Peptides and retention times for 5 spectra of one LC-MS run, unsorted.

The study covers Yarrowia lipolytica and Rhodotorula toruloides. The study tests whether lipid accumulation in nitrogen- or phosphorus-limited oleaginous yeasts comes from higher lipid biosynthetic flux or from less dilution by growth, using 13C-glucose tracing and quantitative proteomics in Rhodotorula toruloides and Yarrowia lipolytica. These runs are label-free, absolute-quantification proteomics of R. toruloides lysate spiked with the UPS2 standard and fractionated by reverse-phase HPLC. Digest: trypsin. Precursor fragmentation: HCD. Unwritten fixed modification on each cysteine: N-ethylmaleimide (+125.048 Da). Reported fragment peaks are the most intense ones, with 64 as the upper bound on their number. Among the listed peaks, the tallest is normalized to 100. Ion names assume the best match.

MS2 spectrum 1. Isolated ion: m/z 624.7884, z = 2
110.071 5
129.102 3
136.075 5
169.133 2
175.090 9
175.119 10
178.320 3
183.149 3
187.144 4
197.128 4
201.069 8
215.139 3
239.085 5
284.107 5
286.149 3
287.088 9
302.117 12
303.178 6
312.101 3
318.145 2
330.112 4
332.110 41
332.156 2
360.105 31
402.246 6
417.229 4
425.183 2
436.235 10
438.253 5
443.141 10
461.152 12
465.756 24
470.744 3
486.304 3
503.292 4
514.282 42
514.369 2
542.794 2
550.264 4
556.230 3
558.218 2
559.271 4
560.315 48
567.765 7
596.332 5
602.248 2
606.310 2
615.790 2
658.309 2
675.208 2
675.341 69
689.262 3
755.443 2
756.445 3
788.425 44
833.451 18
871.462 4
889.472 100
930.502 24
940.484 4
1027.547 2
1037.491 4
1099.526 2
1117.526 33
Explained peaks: 175.119 (y(1)) | 303.178 (y(2)) | 402.246 (y(3)) | 503.292 (y(4)) | 560.315 (y(5)) | 675.341 (y(6)) | 788.425 (y(7)) | 889.472 (y(8)) | 1117.526 (y(9)) | 559.271 (y(9)^2+) | 360.105 (b(2)) | 461.152 (b(3)) | 689.262 (b(5)) | 286.149 (y(2)-NH3) | 658.309 (y(6)-NH3) | 871.462 (y(8)-H2O) | 436.235 (y(8)-H2O^2+) | 1099.526 (y(9)-H2O) | 550.264 (y(9)-H2O^2+) | 443.141 (b(3)-H2O) | 556.230 (b(4)-H2O) | 332.110 (a(2)) | 615.790 (precursor-H2O^2+) | 187.144 (internal TL-CO) | 197.128 (internal TL-H2O) | 215.139 (internal TL) | 302.117 (internal CT-CO) | 312.101 (internal CT-H2O) | 330.112 (internal CT)
Possible peptides:
- MCTLDGTVQR | confident, 99%
Recorded at 47.3 min

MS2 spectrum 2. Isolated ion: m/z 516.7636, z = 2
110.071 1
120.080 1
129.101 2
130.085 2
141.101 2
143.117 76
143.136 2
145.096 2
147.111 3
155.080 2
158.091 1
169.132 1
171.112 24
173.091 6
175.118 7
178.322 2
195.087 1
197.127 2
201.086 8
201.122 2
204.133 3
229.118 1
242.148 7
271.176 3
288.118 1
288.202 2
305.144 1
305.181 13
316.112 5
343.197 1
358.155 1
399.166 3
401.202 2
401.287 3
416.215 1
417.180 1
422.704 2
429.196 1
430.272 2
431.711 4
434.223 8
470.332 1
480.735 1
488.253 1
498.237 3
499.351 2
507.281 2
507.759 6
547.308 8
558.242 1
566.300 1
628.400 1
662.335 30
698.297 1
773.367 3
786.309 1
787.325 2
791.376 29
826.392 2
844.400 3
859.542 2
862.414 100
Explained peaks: 147.111 (y(1)) | 204.133 (y(2)) | 305.181 (y(3)) | 434.223 (y(4)) | 547.308 (y(5)) | 662.335 (y(6)) | 791.376 (y(7)) | 862.414 (y(8)) | 431.711 (y(8)^2+) | 488.253 (y(9)^2+) | 171.112 (b(2)) | 242.148 (b(3)) | 129.101 (y(1)-H2O) | 130.085 (y(1)-NH3) | 416.215 (y(4)-H2O) | 773.367 (y(7)-H2O) | 844.400 (y(8)-H2O) | 422.704 (y(8)-H2O^2+) | 143.117 (a(2)) | 507.759 (precursor-H2O^2+) | 173.091 (internal AE-CO) | 201.086 (internal AE) | 201.122 (internal DI-CO) | 229.118 (internal DI) | 288.118 (internal ETG) | 316.112 (internal AED) | 401.202 (internal IETG) | 429.196 (internal IAED)
Possible peptides:
- GIAEDIETGK | confident, 99%
Recorded at 38.0 min

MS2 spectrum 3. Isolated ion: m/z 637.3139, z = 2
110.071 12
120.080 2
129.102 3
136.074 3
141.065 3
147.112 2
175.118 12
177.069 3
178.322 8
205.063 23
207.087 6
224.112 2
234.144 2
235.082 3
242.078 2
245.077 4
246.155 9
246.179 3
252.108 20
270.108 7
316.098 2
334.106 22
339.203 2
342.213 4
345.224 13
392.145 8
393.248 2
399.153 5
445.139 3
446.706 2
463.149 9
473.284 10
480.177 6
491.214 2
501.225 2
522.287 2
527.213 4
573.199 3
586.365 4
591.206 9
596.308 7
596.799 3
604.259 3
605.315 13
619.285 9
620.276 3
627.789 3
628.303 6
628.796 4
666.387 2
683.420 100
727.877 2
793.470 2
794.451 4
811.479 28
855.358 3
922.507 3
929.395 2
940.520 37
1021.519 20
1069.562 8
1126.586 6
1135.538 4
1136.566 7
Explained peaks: 175.118 (y(1)) | 246.155 (y(2)) | 345.224 (y(3)) | 473.284 (y(4)) | 586.365 (y(5)) | 683.420 (y(6)) | 342.213 (y(6)^2+) | 811.479 (y(7)) | 940.520 (y(8)) | 1069.562 (y(9)) | 1126.586 (y(10)) | 205.063 (b(2)) | 334.106 (b(3)) | 463.149 (b(4)) | 591.206 (b(5)) | 929.395 (b(8)) | 666.387 (y(6)-NH3) | 794.451 (y(7)-NH3) | 922.507 (y(8)-H2O) | 141.065 (b(2)-CH4SO) | 270.108 (b(3)-CH4SO) | 316.098 (b(3)-H2O) | 399.153 (b(4)-CH4SO) | 445.139 (b(4)-H2O) | 527.213 (b(5)-CH4SO) | 573.199 (b(5)-H2O) | 177.069 (a(2)) | 605.315 (precursor-CH4SO^2+) | 628.303 (precursor-H2O^2+) | 628.796 (precursor-NH3^2+) | 339.203 (internal QPL)
Possible peptides:
- M(ox)GEEQPLQVAR | confident, 99%
Recorded at 33.8 min

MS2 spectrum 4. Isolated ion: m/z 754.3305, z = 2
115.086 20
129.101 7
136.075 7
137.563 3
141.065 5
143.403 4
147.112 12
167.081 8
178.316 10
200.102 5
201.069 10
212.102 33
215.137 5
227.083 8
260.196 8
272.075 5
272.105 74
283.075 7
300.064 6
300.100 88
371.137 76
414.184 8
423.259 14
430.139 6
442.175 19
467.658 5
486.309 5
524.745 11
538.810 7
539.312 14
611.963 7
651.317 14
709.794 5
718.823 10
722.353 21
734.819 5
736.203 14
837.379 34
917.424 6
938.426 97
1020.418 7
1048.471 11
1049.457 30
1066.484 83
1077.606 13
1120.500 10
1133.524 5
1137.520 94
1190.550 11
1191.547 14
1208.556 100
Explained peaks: 147.112 (y(1)) | 260.196 (y(2)) | 423.259 (y(3)) | 651.317 (y(4)) | 722.353 (y(5)) | 837.379 (y(6)) | 938.426 (y(7)) | 1066.484 (y(8)) | 1137.520 (y(9)) | 1208.556 (y(10)) | 300.100 (b(2)) | 371.137 (b(3)) | 442.175 (b(4)) | 129.101 (y(1)-H2O) | 1048.471 (y(8)-H2O) | 1049.457 (y(8)-NH3) | 524.745 (y(8)-H2O^2+) | 1120.500 (y(9)-NH3) | 1190.550 (y(10)-H2O) | 272.105 (a(2)) | 200.102 (internal AQ) | 136.075 (immonium Y) | 1191.547 (y(10)-H2O 13C)
Possible peptides:
- ACAAQTDACYLK | confident, 99%
Recorded at 55.1 min

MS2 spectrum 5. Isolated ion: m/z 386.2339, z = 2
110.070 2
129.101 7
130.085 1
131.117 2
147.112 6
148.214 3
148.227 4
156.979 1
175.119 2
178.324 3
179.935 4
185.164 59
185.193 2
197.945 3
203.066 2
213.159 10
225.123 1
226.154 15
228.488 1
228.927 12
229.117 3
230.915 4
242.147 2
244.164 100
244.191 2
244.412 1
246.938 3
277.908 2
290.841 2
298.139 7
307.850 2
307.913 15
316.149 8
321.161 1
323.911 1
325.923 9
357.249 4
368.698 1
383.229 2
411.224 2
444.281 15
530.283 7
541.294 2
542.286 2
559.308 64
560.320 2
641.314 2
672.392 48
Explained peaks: 147.112 (y(1)) | 244.164 (y(2)) | 357.249 (y(3)) | 444.281 (y(4)) | 559.308 (y(5)) | 672.392 (y(6)) | 213.159 (b(2)) | 129.101 (y(1)-H2O) | 130.085 (y(1)-NH3) | 226.154 (y(2)-H2O) | 541.294 (y(5)-H2O) | 542.286 (y(5)-NH3) | 185.164 (a(2)) | 203.066 (internal DS) | 229.117 (internal LD) | 298.139 (internal LDS-H2O) | 316.149 (internal LDS)
Possible peptides:
- VLDSLPK | confident, 99%
Recorded at 38.3 min